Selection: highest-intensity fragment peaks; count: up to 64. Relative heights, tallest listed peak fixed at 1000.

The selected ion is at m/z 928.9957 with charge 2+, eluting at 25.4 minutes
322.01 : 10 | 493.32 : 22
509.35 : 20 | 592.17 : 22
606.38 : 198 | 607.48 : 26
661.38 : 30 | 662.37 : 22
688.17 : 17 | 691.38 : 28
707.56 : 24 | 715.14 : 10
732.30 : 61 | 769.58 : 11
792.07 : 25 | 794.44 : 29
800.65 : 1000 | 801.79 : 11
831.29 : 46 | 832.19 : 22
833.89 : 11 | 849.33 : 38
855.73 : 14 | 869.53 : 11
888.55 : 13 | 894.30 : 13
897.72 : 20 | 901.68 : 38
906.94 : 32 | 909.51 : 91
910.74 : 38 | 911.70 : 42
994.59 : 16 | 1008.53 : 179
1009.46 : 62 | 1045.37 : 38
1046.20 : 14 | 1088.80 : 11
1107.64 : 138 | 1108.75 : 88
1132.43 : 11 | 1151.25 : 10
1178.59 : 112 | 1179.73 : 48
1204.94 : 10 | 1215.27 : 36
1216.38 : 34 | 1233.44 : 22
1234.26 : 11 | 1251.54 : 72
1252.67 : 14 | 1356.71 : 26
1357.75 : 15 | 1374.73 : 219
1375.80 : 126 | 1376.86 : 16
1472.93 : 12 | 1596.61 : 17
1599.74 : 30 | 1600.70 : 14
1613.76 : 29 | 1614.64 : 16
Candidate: EQPQPVAVVDSTPPPAPK [confident]
Chemical formula: C83H133N21O27; Matched intensity: 83%; Cleavages seen: 11 of 17; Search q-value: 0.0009; Source protein: PX domain-containing protein (Tb07.26A24.860, Q57X66); Taxon: Trypanosoma brucei; Neutral mass: 1855.977 Da; Order taken from the database: E1-Q2, P3-Q4, P5-V6, P14-A16, P17-K18
Peaks accounted for: 800.65 (y16(2+)) | 1374.73 (y14) | 606.38 (y6) | 1008.53 (y10) | 1107.64 (y11) | 1375.80 (y14 M+1) | 1178.59 (y12) | 909.51 (y9) | 1108.75 (y11 M+1) | 1251.54 (b12) | 1009.46 (y10 M+1) | 732.30 (b7-H2O) | 1179.73 (y12 M+1) | 831.29 (b8-H2O) | 849.33 (b8) | 1045.37 (b10-H2O) | 1599.74 (y16) | 661.38 (b6-H2O) | 1613.76 (b16) | 794.44 (y8) | 1356.71 (y14-H2O) | 607.48 (y6 M+1) | 707.56 (y7) | 832.19 (b8-H2O M+1) | 1233.44 (b12-H2O) | 509.35 (y5) | 1614.64 (b16 M+1) | 1046.20 (b10-H2O M+1) | 1252.67 (b12 M+1) | 1600.70 (y16 M+1) | 1234.26 (b12-H2O M+1)

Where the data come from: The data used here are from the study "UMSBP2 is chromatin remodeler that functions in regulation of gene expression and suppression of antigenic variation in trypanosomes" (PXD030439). organism=Trypanosoma brucei. Recorded for this sample: material: cell lysate; treatment: affinity pull-down with TbUMSBP2 bait; extract: high-salt eluate, SDS-PAGE gel band, tryptic digest. Cleavage enzyme: trypsin. Which instrument and fragmentation? LTQ Orbitrap and CID. The fragment scans are low resolution (about ±0.5 m/z).